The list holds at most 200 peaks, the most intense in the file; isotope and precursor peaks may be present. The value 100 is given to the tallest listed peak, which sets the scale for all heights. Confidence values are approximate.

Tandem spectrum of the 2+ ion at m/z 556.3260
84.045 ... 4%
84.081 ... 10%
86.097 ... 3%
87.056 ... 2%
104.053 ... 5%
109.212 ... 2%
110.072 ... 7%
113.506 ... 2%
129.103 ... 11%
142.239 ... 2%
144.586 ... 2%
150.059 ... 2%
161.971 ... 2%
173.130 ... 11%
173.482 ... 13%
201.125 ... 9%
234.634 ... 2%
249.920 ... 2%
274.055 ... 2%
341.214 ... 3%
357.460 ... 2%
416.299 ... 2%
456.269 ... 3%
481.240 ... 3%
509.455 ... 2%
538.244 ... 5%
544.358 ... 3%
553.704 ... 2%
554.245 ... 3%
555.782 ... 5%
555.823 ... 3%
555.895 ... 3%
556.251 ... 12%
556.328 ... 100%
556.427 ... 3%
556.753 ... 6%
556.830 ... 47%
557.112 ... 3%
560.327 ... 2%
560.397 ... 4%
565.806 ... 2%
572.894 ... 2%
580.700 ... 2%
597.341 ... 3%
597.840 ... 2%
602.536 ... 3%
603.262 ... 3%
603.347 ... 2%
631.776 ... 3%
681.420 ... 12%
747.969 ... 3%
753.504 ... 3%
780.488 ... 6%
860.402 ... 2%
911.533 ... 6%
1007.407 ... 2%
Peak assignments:
416.299  y3 +RKL
544.358  y4 +Q
681.420  y5 +H
341.214  y5^2
780.488  y6 +V
911.533  y7 +M
456.269  y7^2
201.125  b2 +SL
173.130  a2
556.328  p^2
84.045  imm Q-17
84.081  imm K-17
86.097  imm L/I
104.053  imm M
110.072  imm H
556.830  p^2 iso1
Proposed peptide: SLMVHQRKL
Match confidence: secure, 99%
PTMs: none
Molecular formula: C48H86N16O12S
Theoretical neutral mass: 1110.6332 Da
Intensity explained: 63%
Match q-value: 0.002
Observed mass: 1110.637 Da
Residues whose order the peaks leave open: S1-L2, R7-L9

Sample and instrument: Sample from Homo sapiens. Sample conditions: run type: fraction series; strain: SK-N-MC expressing HLA-A*02:01; material: cells; health: Ewing sarcoma; treatment: interferon gamma; dose: 100 IU/mL; time: 24 h; extract: HLA class I peptides (bb7.2 immunoprecipitation); fraction: 5. Note that the peptides were measured with no protease digestion. The instrument in this experiment was Orbitrap Fusion; ions were fragmented by HCD.